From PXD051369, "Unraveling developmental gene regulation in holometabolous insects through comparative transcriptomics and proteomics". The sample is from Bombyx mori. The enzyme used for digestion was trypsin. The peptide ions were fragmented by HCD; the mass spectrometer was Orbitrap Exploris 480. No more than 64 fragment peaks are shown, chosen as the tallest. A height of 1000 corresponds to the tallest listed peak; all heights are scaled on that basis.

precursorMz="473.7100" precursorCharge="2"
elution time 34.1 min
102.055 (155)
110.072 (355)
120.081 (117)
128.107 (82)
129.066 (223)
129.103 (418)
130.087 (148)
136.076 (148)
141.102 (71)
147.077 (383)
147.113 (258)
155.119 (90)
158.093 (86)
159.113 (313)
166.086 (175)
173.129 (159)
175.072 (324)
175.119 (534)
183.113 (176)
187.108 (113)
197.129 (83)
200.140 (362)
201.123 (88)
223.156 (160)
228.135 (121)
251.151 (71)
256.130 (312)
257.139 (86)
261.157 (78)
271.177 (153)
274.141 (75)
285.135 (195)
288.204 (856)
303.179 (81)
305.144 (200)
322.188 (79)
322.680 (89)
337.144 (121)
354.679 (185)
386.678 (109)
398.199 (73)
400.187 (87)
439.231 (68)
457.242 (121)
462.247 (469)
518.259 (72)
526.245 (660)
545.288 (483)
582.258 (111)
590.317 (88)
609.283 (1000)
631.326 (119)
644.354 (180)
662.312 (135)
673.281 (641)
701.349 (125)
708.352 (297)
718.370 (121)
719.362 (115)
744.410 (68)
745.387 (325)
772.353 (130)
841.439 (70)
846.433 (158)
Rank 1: SSVM(+15.99)GM(+15.99)FR
Match probability: 99%
Modified residues: oxidation on M4 and oxidation on M6; Elemental formula: C38H63N11O13S2; Theoretical neutral mass: 945.4048 Da; Mass error: +0.7 ppm; Cleavages seen: 5 of 7; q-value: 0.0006; Stretches of unproven order: G5-M6
Fragment ions: 609.283 -> y5-CH4SO, 526.245 -> y4, 673.281 -> y5, 175.119 -> y1, 462.247 -> y4-CH4SO, 147.077 -> a2, 175.072 -> b2, 256.130 -> b3-H2O, 708.352 -> y6-CH4SO, 305.144 -> y5-CH4SO 2+, 354.679 -> y6-CH4SO 2+, 772.353 -> y6, 337.144 -> y5 2+, 120.081 -> immonium F, 386.678 -> y6 2+, 158.093 -> y1-NH3, 322.188 -> y2, 274.141 -> b3